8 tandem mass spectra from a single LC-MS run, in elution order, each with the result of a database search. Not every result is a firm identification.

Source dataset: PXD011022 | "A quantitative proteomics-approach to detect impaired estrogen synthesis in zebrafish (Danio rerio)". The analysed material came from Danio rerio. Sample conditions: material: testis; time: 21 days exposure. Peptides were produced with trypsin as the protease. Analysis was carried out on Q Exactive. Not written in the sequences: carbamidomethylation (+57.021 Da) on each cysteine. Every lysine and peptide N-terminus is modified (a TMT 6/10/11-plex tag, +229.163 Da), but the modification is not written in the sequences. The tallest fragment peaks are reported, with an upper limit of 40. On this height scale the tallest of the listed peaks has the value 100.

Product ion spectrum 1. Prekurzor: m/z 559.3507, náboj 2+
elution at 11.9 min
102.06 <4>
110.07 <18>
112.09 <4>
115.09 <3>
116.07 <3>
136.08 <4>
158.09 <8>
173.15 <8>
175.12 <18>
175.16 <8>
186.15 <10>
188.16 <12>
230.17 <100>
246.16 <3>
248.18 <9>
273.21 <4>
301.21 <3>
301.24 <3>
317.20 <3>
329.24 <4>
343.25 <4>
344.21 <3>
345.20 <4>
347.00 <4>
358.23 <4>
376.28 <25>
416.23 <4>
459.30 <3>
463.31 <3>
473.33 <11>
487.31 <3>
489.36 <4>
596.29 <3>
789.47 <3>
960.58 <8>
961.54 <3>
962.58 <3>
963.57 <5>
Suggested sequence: no peptide assigned

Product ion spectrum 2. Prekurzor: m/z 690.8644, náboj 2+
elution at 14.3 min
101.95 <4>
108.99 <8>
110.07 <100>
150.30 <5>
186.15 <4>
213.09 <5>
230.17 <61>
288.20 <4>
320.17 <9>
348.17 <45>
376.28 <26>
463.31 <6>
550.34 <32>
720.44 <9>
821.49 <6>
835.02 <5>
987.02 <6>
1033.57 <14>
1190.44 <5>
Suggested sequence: unknown

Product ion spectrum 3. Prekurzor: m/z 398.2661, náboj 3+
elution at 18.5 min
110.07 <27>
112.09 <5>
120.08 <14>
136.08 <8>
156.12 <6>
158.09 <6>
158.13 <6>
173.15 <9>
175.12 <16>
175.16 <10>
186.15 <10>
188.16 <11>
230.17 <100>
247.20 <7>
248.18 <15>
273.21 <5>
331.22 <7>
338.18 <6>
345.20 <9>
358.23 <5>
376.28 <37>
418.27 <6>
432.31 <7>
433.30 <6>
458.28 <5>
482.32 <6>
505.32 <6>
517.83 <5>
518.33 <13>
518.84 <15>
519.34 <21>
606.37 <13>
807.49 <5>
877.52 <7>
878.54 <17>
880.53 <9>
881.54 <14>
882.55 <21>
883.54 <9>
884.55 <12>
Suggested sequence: not identified

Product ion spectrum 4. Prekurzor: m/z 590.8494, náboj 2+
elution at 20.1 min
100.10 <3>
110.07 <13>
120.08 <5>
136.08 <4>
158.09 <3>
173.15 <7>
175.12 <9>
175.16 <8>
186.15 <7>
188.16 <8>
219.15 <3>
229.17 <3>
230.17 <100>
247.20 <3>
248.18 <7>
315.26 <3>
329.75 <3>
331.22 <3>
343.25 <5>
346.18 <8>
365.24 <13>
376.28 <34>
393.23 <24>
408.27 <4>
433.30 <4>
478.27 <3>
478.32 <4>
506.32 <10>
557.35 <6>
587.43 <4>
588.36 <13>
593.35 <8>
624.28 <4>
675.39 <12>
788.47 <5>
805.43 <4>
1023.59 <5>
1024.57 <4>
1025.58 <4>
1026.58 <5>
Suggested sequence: no confident match

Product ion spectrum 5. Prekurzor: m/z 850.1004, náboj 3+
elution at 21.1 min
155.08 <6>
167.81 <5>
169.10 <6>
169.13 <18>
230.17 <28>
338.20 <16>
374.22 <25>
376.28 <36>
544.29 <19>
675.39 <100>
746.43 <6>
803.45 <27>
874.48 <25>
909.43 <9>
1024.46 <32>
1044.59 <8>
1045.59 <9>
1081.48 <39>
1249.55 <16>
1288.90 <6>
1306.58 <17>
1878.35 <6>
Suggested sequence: no reliable match

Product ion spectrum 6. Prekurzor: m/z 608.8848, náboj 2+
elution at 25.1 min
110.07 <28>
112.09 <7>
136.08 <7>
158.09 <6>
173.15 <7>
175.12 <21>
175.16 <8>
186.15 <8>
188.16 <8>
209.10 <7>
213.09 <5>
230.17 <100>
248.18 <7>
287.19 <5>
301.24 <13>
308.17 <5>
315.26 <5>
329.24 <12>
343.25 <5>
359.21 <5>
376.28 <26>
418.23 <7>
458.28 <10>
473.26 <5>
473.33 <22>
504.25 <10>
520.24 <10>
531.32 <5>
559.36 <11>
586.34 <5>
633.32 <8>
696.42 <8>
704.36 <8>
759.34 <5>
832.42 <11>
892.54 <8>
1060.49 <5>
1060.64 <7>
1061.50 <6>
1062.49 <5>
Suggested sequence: none found

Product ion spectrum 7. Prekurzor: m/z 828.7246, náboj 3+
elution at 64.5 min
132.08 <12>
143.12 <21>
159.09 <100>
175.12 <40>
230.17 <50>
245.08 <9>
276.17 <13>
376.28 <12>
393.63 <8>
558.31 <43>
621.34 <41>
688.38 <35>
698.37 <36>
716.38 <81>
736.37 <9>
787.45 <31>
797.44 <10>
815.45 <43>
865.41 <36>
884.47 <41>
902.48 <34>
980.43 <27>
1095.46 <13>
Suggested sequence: no peptide assigned

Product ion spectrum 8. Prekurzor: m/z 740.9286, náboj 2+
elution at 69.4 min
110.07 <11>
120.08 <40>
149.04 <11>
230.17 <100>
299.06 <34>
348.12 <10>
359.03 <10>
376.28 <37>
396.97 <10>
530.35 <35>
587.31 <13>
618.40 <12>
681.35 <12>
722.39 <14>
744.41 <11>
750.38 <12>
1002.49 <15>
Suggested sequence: GWNYILEK - leaning
Labelled peaks: {"230.17": "tag ion", "376.28": "y1", "587.31": "b3", "618.40": "y3", "722.39": "a4", "750.38": "b4"}